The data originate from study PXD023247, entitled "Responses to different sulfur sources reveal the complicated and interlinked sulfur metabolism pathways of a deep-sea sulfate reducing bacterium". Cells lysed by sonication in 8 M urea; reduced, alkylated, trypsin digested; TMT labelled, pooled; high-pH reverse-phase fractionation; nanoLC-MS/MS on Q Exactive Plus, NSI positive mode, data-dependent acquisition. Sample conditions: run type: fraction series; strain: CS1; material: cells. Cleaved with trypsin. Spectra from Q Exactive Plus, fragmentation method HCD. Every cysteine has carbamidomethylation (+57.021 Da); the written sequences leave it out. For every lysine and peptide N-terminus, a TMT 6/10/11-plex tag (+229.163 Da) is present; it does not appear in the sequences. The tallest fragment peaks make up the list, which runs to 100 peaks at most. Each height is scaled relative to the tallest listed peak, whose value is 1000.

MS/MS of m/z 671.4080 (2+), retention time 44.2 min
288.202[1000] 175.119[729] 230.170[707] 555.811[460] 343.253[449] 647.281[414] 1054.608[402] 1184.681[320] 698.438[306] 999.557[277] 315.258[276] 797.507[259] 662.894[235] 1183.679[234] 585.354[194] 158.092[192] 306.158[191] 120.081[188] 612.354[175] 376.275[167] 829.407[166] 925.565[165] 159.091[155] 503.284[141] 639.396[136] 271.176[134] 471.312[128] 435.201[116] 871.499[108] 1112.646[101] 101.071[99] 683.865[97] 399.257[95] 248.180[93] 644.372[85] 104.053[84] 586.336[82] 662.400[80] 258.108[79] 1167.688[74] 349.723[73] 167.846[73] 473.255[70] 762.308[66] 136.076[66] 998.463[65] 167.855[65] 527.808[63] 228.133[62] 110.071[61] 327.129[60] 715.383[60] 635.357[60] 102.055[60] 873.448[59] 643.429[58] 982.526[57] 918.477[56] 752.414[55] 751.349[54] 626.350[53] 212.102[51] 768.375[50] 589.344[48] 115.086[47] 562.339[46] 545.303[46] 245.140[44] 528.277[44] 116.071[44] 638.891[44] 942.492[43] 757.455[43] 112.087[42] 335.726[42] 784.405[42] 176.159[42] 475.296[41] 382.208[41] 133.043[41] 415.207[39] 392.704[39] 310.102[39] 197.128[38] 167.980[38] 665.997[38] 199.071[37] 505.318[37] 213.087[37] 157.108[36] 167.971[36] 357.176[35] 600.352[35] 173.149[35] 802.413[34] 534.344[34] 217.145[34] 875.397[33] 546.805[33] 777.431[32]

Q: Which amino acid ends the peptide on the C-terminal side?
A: Arginine, symbol R.

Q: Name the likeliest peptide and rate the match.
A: IQNIVQELR
Match probability: 0.99

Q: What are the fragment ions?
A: 101.07 is Imm-Q; 102.06 is Imm-E; 112.09 is Imm-R-17; 157.11 is y1-18; 158.09 is y1-17; 175.12 is y1; 228.13 is int. NI; 230.17 is intact tag; 258.11 is int. QE; 271.18 is y2-17; 288.20 is y2; 315.26 is a1; 343.25 is b1; 357.18 is int. VQE; 471.31 is b2; 528.28 is y4-17; 545.30 is y4; 585.35 is b3; 644.37 is y5; 662.40 is precursor-18^2+; 662.89 is precursor-17^2+; 698.44 is b4; 757.46 is y6; 797.51 is b5; 871.50 is y7; 925.57 is b6; 982.53 is y8-17; 999.56 is y8; 1054.61 is b7; 1167.69 is b8

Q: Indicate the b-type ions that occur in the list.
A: b1, b2, b3, b4, b5, b6, b7 and b8.

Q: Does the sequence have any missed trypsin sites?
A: No.